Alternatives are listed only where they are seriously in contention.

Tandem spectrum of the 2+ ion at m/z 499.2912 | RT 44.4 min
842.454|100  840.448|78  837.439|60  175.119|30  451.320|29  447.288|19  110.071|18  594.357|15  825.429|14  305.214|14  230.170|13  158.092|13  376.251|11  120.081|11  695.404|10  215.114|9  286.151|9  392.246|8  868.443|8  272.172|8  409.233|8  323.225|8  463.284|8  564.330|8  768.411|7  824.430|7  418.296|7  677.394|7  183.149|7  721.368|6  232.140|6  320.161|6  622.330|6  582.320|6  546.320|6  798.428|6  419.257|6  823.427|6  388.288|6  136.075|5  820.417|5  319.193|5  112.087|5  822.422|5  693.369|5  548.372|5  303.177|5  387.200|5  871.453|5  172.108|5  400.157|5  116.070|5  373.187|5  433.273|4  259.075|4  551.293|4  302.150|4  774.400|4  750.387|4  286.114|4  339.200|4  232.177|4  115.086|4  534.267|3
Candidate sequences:
- [TMTpro]-AAFTAGR - confident, 99%
Molecular formula: C38[13C]7H73N11[15N]2O12
Mass error: +0.1 ppm
Bonds covered: 6 of 6
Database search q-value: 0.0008
Source protein: Enolase-phosphatase E1 (Enoph1, Q8BGB7)
Position in protein: 117-123
Organism: Mus musculus
Precursor neutral mass: 996.568 Da
Order not shown by the fragments: none
Annotated peaks: y1 = 175.119 | b2 = 447.288 | b3 = 594.357 | whole tag = 305.214 | y1-NH3 = 158.092 | b1 = 376.251 | imm(F) = 120.081 | b4 = 695.404 | y2-NH3 = 215.114 | y3-NH3 = 286.151 | b4-H2O = 677.394 | y2 = 232.140 | AFT internal = 320.161 | y6 = 622.330 | imm(R-NH3) = 112.087 | y3 = 303.177 | y4-NH3 = 387.200 | y5 = 551.293 | AFT-H2O internal = 302.150 | y5-NH3 = 534.267

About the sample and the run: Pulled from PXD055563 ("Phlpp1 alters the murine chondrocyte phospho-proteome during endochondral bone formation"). Sample origin: Mus musculus. The sample: material: chondrocytes; extract: total protein (unenriched); fraction: 07. Protease for the digest: trypsin. Instrument = Orbitrap Fusion Lumos.